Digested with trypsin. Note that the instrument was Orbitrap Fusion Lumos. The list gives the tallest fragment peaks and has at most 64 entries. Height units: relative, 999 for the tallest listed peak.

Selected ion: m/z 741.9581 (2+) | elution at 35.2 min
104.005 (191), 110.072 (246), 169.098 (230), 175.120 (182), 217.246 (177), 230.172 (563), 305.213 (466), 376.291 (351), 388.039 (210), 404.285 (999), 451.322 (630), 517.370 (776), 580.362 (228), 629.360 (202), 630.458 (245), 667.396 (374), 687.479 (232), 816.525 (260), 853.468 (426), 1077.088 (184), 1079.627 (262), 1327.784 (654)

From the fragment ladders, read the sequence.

The precursor, m/z 741.9581 with charge state 2+, has neutral mass 1481.902 Da.

In the y series, reading runs from the C-terminus and begins at water plus a proton (19.018):
y1 451.322: +432.304 = K(+304.21)
y2 580.362: +129.040 = E
y3 667.396: +87.034 = S
y ion 853.468: +186.072 = a gap (could be W, or A + D, or E + G, in either order)
y ion 1079.627: +226.159 = possibly L/I + L/I
Delta mass, final y ion to intact peptide (MH+): 403.28 = V with the terminal +304.21

b ladder, read from the N-terminal end, beginning with a proton (1.007):
b1 404.285: +403.278 = V with the terminal +304.21
b2 517.370: +113.085 = L/I
b3 630.458: +113.088 = L/I
b4 687.479: +57.021 = G
b5 816.525: +129.046 = E
Subtract the last b ion from the whole peptide (MH+, less water): 648.37 = residues not identified by this step

The spectrum is assigned to (tmtpro)-VLIGESEK(tmtpro), calculated mass 1481.895 Da. The mass differences alone cannot distinguish L from I.

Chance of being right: 99%
Assignments:
376.291 → a1+
404.285 → b1+
451.322 → y1+
517.370 → b2+
580.362 → y2+
630.458 → b3+
667.396 → y3+
687.479 → b4+
816.525 → b5+
853.468 → y5+
1079.627 → y7+